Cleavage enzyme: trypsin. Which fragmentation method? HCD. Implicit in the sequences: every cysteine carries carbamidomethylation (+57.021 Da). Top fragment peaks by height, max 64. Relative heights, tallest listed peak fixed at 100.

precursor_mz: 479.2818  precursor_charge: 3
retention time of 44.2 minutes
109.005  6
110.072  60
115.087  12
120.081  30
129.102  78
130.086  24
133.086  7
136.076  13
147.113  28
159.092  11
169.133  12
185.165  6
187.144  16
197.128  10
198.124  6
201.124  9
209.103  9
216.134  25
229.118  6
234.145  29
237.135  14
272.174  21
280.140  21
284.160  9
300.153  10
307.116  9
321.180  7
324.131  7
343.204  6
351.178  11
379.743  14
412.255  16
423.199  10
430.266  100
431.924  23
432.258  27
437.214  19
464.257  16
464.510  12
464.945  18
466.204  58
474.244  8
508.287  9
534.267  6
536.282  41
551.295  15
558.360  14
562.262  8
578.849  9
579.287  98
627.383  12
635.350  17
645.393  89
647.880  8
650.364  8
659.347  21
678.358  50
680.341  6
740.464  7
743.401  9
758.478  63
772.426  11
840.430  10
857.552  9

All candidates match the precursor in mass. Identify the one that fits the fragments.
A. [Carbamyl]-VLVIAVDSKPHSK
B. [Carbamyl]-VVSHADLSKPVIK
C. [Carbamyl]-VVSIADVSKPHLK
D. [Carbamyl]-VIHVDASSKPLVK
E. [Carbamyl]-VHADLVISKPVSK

E
Matched b and y ions: 2 for A, 1 for B, 1 for C, 4 for D and 14 for E.

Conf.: confident
Fragment assignments:
147.113  y1
234.145  y2
430.266  y4
558.360  y5
645.393  y6
758.478  y7
379.743  y7++
857.552  y8
578.849  y11++
431.924  y12+++
280.140  b2
351.178  b3
466.204  b4
579.287  b5
678.358  b6
129.102  y1-H2O
130.086  y1-NH3
216.134  y2-H2O
412.255  y4-H2O
627.383  y6-H2O
740.464  y7-H2O
115.087  a1
551.295  a5
650.364  a6
169.133  internal PV-CO
197.128  internal PV
201.124  internal IS
209.103  internal HA
229.118  internal DL
284.160  internal PVS
300.153  internal ADL
324.131  internal HAD
437.214  internal HADL
110.072  imm(H)
432.258  y12+++ iso1